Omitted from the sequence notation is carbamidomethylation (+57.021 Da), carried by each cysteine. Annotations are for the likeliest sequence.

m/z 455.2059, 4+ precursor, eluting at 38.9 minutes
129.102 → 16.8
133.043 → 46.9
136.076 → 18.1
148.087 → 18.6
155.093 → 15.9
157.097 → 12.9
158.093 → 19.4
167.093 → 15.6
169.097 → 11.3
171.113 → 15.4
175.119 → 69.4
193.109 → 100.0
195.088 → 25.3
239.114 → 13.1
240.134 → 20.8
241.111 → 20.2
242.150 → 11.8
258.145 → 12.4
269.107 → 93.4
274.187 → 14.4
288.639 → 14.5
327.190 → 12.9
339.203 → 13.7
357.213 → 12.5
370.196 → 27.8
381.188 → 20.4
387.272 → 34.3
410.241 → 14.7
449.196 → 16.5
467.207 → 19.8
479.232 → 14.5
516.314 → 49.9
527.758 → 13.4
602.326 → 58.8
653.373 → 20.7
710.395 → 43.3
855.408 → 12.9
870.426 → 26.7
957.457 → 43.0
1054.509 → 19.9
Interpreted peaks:
b2 269.11
y1 175.12
y4 516.31
immonium C(cam) 133.04
y6 710.40
y8 957.46
y3 387.27
y7 870.43
int. GH 195.09
y5 653.37
a2 241.11
y9 1054.51
b4 467.21
y1-NH3 158.09
b4-H2O 449.20
int. GH-CO 167.09
y8 2+ 479.23
y2 274.19
y9 2+ 527.76
int. TH 239.11
y5 2+ 327.19
Candidates:
1) HMPTHCPSCGHELVR	confident, 99%
Calculated mass: 1816.7920 Da; Precursor mass error: +1.4 ppm; Share of listed intensity explained: 60%; Measured neutral mass: 1816.794 Da

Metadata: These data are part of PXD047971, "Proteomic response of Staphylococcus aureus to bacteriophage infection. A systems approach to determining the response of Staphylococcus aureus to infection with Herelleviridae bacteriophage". Sample species: Staphylococcus aureus. Recorded for this sample: strain: SA191REV (sequence type 239); material: cells; medium: LB. Digestion enzyme: trypsin. Acquisition was done on Q Exactive HF.